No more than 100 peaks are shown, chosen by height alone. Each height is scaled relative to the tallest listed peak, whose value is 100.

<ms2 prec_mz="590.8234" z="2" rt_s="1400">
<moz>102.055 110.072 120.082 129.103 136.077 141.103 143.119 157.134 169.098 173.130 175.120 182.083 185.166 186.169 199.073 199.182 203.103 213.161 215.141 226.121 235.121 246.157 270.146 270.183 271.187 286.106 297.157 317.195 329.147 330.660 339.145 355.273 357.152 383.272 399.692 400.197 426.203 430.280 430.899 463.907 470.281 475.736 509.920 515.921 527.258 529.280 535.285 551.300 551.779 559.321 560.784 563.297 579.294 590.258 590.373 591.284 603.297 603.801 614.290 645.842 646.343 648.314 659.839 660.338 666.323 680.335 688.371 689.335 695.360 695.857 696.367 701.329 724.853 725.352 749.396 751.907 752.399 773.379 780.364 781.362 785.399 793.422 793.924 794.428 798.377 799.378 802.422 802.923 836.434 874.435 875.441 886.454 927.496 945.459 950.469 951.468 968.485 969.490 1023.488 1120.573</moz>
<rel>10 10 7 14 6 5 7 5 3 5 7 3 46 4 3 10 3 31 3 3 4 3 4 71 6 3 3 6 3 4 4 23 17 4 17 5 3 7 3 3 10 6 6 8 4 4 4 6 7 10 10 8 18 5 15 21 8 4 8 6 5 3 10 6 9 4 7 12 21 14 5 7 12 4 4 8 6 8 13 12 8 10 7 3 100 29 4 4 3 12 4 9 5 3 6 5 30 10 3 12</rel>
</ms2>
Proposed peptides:
1. LVGLPSSGLHSN (0.99)
Mods: none
Formula: C51H85N15O17
Error: +6.3 ppm
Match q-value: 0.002
Residues whose order the peaks leave open: L1-V2, G8-L9, H10-N12
Marked peaks:
357.15: y3
527.26: y5
614.29: y6
701.33: y7
798.38: y8
399.69: y8++
968.49: y10
213.16: b2
270.18: b3
383.27: b4
339.15: y3-H2O
780.36: y8-H2O
950.47: y10-H2O
475.74: y10-H2O++
185.17: a2
355.27: a4
329.15: int PSSG
579.29: int PSSGLH
110.07: H immonium
186.17: a2 M+1
271.19: b3 M+1
400.20: y8++ M+1
781.36: y8-H2O M+1
799.38: y8 M+1
951.47: y10-H2O M+1
969.49: y10 M+1

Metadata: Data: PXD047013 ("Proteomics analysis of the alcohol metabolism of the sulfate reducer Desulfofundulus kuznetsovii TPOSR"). Organism(s): Desulfofundulus sp. TPOSR. Experimental condition: strain: TPOSR (DSM 110707); genome: GCF_011393055.1; material: cells; treatment: methanol (20 mM) as electron donor; time: mid-exponential phase. Digestion enzyme: trypsin. Instrument = Orbitrap Exploris 480; fragmentation = HCD.